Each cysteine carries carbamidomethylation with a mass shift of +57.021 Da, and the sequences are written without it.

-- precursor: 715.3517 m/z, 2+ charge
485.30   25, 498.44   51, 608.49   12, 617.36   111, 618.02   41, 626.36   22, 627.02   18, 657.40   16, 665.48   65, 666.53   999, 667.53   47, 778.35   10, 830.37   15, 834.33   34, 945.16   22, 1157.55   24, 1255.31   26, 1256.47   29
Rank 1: SQRLS(ph)IS(ph)PLIR
Confidence in the match: 85%
Not ruled out: S(ph)QRLSIS(ph)PLIR, 15%
These differ only in where the modification sits.
PTMs: phosphorylation on S5 and phosphorylation on S7
Elemental formula: C55H102N18O22P2
Theoretical neutral mass: 1428.6891 Da
From protein: Acrosomal protein KIAA1210 (Kiaa1210, E9Q0C6)
Residues the ladder does not order: S1-L4, S5-I6, P8-R11
Annotation, assuming the first: {"485.30": "b4+", "498.44": "y4+", "665.48": "y5+", "666.53": "prec-H3PO4++", "834.33": "b7-H3PO4+", "945.16": "y7+", "1157.55": "b10-H3PO4+"}

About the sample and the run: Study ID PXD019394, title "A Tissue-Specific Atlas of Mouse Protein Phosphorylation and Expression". Species of origin: Mus musculus. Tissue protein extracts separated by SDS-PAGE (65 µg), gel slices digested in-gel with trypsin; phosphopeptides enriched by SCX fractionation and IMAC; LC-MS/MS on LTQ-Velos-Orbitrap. Experimental condition: run type: fraction series; material: testis; extract: phosphopeptides, SCX-IMAC enrichment; fraction: 6. Protease used: trypsin. Fragmentation used: CID. Fragments were measured at unit resolution, so match them within 0.5 m/z.